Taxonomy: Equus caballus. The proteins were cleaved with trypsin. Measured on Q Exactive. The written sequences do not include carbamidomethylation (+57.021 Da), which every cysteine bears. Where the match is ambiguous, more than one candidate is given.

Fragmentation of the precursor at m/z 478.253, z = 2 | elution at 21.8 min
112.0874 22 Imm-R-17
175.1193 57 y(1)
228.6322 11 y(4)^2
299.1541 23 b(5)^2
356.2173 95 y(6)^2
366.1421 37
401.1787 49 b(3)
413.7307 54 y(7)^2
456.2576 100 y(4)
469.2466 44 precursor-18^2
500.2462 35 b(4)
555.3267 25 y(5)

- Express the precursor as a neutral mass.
  The calculation (m/z − 1.00728) × 2 returns 954.491 Da.

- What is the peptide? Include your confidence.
  EDRVPPSR, probability 0.99